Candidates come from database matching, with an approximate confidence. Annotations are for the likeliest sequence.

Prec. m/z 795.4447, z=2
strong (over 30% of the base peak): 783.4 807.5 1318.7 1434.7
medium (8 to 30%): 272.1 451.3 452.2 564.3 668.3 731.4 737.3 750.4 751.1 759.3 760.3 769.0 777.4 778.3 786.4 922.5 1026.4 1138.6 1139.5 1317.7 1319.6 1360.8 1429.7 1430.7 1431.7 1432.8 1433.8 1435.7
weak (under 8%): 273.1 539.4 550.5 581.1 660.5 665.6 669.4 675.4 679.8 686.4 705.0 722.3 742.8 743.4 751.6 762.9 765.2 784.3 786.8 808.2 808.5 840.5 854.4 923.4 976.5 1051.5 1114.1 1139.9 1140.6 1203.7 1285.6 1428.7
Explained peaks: y1 = 451.3 | y2 = 564.3 | y3 = 750.4 | y4 = 807.5 | y5 = 922.5 | y6 = 1051.5 | y7 = 1138.6 | b2 = 539.4 | b3 = 668.3 | b4 = 783.4 | b5 = 840.5 | b6 = 1026.4 | b7 = 1139.5 | parent-H2O^2 = 786.4 | b3 isotope = 669.4 | b4 isotope = 784.3 | y5 isotope = 923.4
Proposed peptide: [+304.2071]-FSEDGWLK[+304.2071]
Estimated confidence: very high
PTMs: a TMTpro tag on the N-terminus and a TMTpro tag on K8; Molecular formula: C62[13C]14H114N12[15N]4O20; Monoisotopic mass: 1588.8746 Da; Explained intensity: 36%; Cleavages seen: 7 of 7; Measured neutral mass: 1588.875 Da; Order not fixed by the main ion series: none

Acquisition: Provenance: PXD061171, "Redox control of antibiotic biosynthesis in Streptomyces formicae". Origin (species): Streptomyces formicae. Conditions of this sample: material: whole-cell biomass; medium: SFM agar; time: 5 days growth. The protease here was trypsin. Instrument and fragmentation method: Orbitrap Eclipse, CID. MS2 resolution: low (0.5 m/z tolerance).